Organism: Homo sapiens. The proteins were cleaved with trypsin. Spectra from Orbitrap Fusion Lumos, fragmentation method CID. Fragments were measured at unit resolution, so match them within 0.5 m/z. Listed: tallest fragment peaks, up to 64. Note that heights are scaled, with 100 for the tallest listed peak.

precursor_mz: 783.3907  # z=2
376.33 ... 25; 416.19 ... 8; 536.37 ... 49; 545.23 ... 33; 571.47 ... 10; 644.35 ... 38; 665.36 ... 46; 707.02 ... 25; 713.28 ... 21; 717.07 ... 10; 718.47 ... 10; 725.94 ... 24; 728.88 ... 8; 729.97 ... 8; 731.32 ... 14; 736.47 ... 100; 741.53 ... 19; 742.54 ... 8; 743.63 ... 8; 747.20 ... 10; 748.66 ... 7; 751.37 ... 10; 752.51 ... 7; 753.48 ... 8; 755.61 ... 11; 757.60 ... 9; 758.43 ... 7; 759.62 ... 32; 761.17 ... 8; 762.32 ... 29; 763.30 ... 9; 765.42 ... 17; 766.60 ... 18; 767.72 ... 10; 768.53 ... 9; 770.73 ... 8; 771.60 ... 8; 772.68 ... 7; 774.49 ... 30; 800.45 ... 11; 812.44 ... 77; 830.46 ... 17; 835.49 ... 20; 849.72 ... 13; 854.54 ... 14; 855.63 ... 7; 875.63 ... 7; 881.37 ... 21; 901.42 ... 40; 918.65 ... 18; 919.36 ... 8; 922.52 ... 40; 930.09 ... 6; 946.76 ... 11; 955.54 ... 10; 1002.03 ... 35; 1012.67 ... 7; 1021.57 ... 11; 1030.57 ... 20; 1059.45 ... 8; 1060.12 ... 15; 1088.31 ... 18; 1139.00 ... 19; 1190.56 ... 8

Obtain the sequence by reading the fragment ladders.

Precursor: m/z 783.3907; charge: 2+; neutral mass: 1564.767 Da.

Series: y; read from: C-terminus; start: water plus a proton (19.018):
y1 376.33: +357.31 = K(+229.16)
y2 536.37: +160.04 = C(+57.02)
y3 665.36: +128.99 = E
y4 736.47: +71.11 = A
y5 835.49: +99.02 = V
y6 922.52: +87.03 = S
y7 1021.57: +99.05 = V
Gap between the last y ion and the whole peptide (MH+): 544.20 = unidentified residues

In the b series, reading runs from the N-terminus and begins at a proton (1.007):
b ion 416.19: +415.18 = unidentified residues
b ion 545.23: +129.04 = E
b ion 644.35: +99.12 = V
b ion 731.32: +86.97 = S
b ion 830.46: +99.14 = V
b ion 901.42: +70.96 = A
b ion 1030.57: +129.15 = E
b ion 1190.56: +159.99 = C(+57.02)
Delta mass, final b ion to full peptide (MH+ minus water): 357.20 = K(+229.16)

These steps get as far as <415.18>EVSVAEC(cam)K(tmt), leaving the gaps open.

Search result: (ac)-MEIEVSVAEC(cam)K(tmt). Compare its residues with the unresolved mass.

415.18 = (ac)-MEI (calculated 415.178)
The whole peptide comes to 1564.768 Da, against 1564.767 measured.

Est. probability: 99%
Marked peaks: 376.33 -> y1 | 416.19 -> b3 | 536.37 -> y2 | 545.23 -> b4 | 644.35 -> b5 | 665.36 -> y3 | 713.28 -> b6-H2O | 731.32 -> b6 | 736.47 -> y4 | 774.49 -> p-H2O++ | 812.44 -> b7-H2O | 830.46 -> b7 | 835.49 -> y5 | 901.42 -> b8 | 922.52 -> y6 | 1021.57 -> y7 | 1030.57 -> b9 | 1190.56 -> b10